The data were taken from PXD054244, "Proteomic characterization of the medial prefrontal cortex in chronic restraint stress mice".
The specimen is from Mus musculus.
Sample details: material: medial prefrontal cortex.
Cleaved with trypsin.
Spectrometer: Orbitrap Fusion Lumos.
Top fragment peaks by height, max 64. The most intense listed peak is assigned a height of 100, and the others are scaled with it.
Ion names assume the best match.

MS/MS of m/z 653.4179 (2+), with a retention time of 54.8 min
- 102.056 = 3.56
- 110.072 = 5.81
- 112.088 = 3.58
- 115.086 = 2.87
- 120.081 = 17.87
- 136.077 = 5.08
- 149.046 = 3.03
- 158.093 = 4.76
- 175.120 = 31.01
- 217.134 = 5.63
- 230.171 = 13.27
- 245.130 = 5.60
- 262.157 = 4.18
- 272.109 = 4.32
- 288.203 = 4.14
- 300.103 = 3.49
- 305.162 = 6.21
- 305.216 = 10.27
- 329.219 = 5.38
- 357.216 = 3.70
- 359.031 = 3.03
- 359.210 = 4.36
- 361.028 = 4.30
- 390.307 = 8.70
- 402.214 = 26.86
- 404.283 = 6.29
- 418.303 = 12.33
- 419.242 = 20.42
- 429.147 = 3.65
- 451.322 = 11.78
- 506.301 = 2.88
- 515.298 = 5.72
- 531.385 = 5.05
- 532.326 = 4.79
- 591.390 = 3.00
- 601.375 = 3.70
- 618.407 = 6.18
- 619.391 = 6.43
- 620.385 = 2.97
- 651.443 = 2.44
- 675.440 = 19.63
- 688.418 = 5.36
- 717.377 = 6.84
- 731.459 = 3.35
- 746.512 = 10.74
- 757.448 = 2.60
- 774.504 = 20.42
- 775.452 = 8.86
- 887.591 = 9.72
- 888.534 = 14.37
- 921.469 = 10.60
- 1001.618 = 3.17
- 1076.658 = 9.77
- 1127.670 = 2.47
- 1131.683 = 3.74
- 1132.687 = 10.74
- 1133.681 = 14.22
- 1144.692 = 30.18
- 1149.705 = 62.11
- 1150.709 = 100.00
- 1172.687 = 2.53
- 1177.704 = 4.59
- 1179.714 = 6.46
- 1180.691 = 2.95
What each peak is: y1 = 175.12; y3-NH3 = 402.21; y3 = 419.24; b5 = 774.50; b4 = 675.44; imm F = 120.08; y8 = 888.53; b1 = 418.30; a5 = 746.51; cleaved tag = 305.22; b6 = 887.59; y7 = 775.45; a1 = 390.31; y2-NH3 = 305.16; y4-NH3 = 515.30; y6 = 688.42; b2 = 531.39; y4 = 532.33; y1-NH3 = 158.09; int LSGV = 357.22; imm R-NH3 = 112.09
Interpretation: [TMTpro]-LLSGVLPFR (0.99)
Share of listed intensity explained: 38% | Bond coverage: 7 of 8 | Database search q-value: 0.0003 | Protein: Nesprin-1 (Syne1, Q6ZWR6) | Residues: 6335-6343 | Species: Mus musculus